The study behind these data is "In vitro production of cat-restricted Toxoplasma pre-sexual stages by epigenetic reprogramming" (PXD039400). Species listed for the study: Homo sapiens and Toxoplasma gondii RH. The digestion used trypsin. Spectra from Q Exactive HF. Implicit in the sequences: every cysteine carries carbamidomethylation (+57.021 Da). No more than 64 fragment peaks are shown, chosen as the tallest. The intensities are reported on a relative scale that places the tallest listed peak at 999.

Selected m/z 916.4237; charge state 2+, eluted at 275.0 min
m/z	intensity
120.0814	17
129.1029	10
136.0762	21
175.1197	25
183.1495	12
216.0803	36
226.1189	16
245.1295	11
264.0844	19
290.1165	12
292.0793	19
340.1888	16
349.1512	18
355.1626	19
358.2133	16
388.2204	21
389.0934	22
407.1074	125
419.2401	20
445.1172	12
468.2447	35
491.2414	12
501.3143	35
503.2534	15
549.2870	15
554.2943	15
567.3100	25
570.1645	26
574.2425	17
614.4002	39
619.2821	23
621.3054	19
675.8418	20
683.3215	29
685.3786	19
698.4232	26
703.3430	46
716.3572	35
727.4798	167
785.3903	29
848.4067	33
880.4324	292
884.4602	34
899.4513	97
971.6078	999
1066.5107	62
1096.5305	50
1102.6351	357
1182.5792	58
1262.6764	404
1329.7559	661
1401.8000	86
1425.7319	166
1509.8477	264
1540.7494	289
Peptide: CMDYCMPFLIQVVR
Confidence: 99%
Not ruled out: none in contention
PTMs: only the fixed ones
Error: +2.1 ppm
Explained intensity: 56%
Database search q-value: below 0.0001
Neutral mass: 1830.833 Da
Peak annotations: 120.0814: imm. F, 136.0762: imm. Y, 175.1197: y1, 245.1295: PF internal, 264.0844: a2, 292.0793: b2, 358.2133: PFL internal, 389.0934: b3-18, 407.1074: b3, 501.3143: y4, 570.1645: b4, 614.4002: y5, 698.4232: PFLIQV internal, 727.4798: y6, 971.6078: y8, 1102.6351: y9, 1262.6764: y10, 1425.7319: y11, 1540.7494: y12